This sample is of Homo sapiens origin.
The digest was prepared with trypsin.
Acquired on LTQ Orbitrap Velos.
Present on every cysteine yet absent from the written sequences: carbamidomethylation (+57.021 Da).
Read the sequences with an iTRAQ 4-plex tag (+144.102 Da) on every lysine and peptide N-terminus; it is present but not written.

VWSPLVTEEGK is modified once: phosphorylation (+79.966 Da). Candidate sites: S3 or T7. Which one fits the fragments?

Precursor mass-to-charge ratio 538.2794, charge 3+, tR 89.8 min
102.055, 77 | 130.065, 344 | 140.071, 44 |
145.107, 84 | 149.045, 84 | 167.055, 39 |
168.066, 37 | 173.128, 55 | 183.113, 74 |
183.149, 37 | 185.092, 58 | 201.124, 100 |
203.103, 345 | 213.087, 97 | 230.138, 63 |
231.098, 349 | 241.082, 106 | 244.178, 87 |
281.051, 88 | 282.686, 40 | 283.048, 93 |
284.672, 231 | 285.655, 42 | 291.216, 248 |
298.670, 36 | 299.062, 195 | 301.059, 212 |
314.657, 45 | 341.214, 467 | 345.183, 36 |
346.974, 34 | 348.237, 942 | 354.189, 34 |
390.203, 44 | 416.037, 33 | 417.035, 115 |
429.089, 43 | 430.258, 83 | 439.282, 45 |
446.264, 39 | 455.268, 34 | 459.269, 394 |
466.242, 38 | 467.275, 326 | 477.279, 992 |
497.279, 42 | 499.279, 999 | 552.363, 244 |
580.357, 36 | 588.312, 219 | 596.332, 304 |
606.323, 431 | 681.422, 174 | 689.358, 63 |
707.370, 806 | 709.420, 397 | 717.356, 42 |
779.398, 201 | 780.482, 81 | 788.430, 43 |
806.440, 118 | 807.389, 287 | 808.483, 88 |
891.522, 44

S3 bears the modification, and the peptide is VWS[Phospho]PLVTEEGK. The observation of y5 at 707.370, y6 at 806.440 and b5 at 807.389 is consistent with S3 and inconsistent with T7.

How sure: 99%
Annotation:
  102.055 E immonium
  145.107 whole tag
  173.128 int(VT-CO)
  183.113 int(VT-H2O)
  201.124 int(VT)
  203.103 int(TE-CO)
  213.087 int(TE-H2O)
  230.138 y3-H2O++
  231.098 int(TE)
  244.178 b1
  291.216 y1
  345.183 y5-H2O++
  348.237 y2
  354.189 y5++
  430.258 b2
  459.269 y3-H2O
  477.279 y3
  499.279 b3-H3PO4
  588.312 y4-H2O
  596.332 b4-H3PO4
  606.323 y4
  689.358 y5-H2O
  707.370 y5
  709.420 b5-H3PO4
  779.398 a5
  788.430 y6-H2O
  806.440 y6
  807.389 b5
  808.483 b6-H3PO4